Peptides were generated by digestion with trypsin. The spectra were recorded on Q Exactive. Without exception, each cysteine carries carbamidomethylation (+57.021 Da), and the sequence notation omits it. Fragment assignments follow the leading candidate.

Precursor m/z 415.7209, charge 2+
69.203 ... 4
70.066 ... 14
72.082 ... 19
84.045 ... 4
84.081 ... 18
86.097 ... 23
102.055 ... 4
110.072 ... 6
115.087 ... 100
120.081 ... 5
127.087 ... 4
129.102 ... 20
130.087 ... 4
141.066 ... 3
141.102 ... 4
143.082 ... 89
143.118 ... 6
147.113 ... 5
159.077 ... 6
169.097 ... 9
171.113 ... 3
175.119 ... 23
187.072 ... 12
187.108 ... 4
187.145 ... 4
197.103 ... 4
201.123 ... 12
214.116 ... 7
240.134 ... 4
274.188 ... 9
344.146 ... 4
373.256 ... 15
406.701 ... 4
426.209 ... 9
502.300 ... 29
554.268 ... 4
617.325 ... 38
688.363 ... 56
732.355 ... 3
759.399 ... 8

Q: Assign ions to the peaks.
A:
175.119,y1 +R
274.188,y2 +V
373.256,y3 +V
502.300,y4 +E
617.325,y5 +D
688.363,y6 +A
759.399,y7 +A
143.082,b2 +AA
214.116,b3 +A
115.087,a2
159.077,internal AD-CO
187.072,internal AD
344.146,internal DEV
72.082,imm V
84.045,imm E-H2O
102.055,imm E

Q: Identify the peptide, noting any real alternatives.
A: AAADEVVR
Assignment confidence: confident

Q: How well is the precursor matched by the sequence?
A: -2.6 ppm, based on a calculated m/z of 415.7220.